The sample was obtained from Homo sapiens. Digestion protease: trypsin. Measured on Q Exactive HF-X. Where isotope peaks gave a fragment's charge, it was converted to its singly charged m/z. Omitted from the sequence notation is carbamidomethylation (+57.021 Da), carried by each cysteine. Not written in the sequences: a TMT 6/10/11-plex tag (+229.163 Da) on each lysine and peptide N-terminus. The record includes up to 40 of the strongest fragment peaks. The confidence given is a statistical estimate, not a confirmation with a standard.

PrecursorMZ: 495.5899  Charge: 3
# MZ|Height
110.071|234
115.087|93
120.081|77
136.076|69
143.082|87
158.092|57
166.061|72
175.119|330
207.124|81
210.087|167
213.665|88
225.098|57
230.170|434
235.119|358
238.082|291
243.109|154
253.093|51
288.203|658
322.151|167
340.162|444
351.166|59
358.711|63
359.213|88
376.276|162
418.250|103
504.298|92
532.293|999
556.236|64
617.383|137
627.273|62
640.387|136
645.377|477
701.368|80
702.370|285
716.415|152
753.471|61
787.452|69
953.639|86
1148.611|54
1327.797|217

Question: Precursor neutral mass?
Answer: 1483.748 Da, which is the difference m/z − 1.00728 multiplied by 3.

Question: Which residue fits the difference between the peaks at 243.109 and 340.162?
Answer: With a residue mass of 97.053, proline (P) matches the gap of 97.053.

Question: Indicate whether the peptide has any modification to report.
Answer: No, none to report.

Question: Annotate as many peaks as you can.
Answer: y2 +HS (243.109), y3 +P (340.162), y5 +SE (556.236), y6 +A (627.273), b2 +ST (418.250), b3 +N (532.293), b4 +I (645.377), b5 +A (716.415), b6 +A (787.452), y2-H2O (225.098), y3-H2O (322.151), a3 (504.298), a4 (617.383), int AA-CO (115.087), int AA (143.082), int PH-CO (207.124), int PH (235.119), imm. H (110.071), whole tag (230.170)

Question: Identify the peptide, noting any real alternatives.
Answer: STNIAAAASEPHS, probability 0.99

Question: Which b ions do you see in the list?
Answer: b2, b3, b4, b5 and b6.

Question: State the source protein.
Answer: 5'-deoxynucleotidase HDDC2 (HDDC2, Q7Z4H3), residues 192 to 204.